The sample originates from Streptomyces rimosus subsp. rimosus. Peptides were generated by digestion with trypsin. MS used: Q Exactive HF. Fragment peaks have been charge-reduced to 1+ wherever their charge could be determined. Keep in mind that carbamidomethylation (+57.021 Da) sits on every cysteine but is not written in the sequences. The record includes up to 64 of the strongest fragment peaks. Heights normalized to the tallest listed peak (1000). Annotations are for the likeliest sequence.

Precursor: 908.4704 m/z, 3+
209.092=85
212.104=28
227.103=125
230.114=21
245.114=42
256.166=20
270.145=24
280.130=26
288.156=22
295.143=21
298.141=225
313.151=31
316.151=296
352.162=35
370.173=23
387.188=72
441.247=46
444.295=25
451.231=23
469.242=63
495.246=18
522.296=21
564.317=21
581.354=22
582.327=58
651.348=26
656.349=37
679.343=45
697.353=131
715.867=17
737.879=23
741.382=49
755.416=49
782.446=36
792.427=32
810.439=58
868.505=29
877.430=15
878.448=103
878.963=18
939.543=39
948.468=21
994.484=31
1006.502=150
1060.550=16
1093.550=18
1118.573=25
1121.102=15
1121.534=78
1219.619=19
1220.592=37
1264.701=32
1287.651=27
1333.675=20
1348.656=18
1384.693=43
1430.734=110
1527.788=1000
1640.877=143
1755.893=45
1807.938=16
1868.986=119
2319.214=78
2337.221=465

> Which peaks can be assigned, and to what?
- 444.30: y4
- 581.35: y5
- 741.38: y6
- 878.45: y7
- 1006.50: y8
- 1121.53: y9
- 1220.59: y10
- 1333.68: y11
- 1430.73: y12
- 715.87: y12++
- 1527.79: y13
- 1640.88: y14
- 1755.89: y15
- 1868.99: y16
- 2337.22: y22
- 245.11: b2
- 316.15: b3
- 387.19: b4
- 495.25: y8-NH3++
- 2319.21: y22-H2O
- 227.10: b2-H2O
- 298.14: b3-H2O
- 288.16: a3
- 212.10: internal-PGG
- 313.15: internal-PGGT
- 370.17: internal-PGGTG
- 469.24: internal-PGGTGV
- 522.30: internal-PPLVD

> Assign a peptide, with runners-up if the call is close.
(ac)-TTAAPGGTGVLDLPPLVDQHCHGVLR [0.99]

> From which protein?
Amidohydrolase (SRIMR7_05515, A0ABY3YU99), residues 2 to 27.

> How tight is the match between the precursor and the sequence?
The theoretical value, m/z 908.4693, yields a relative error of +1.2 ppm.

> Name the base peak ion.
The peak at m/z 1527.788 is the ion y13, which here means the last 13 residues (PPLVDQHCHGVLR), charge 1+.